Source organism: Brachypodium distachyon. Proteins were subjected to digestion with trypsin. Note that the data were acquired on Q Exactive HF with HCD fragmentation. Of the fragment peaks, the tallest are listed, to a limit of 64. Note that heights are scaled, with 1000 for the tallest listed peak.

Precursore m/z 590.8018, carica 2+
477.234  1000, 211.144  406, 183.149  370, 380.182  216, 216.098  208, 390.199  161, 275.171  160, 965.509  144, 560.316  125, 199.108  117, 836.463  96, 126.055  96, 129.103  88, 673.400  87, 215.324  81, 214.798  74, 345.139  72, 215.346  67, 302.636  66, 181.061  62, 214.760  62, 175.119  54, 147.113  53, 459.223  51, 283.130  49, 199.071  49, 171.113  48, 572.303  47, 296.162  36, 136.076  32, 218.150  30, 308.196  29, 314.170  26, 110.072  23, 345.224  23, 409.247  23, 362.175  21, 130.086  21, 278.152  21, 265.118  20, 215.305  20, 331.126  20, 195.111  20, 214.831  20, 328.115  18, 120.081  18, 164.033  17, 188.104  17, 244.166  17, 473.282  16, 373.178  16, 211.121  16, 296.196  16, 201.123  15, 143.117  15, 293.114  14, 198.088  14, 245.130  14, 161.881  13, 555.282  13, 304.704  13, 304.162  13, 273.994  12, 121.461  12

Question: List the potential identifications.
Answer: SQEYISQGLR
Confidence: confident, 99%

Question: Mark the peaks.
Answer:
mz,ion
136.076,imm(Y)
175.119,y1
188.104,a2
198.088,b2-H2O
199.071,b2-NH3
216.098,b2
328.115,b3-NH3
345.139,b3
345.224,y3
473.282,y4
560.316,y5
673.400,y6
836.463,y7
965.509,y8

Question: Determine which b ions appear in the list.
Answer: b2 and b3.

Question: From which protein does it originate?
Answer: Ribulose bisphosphate carboxylase/oxygenase activase, chloroplastic (LOC100836073, I1IJ15), residues 102 to 111.

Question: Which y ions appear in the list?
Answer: y1, y3, y4, y5, y6, y7 and y8.

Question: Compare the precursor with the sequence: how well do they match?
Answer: Theoretical m/z 590.8015; mass error +0.5 ppm.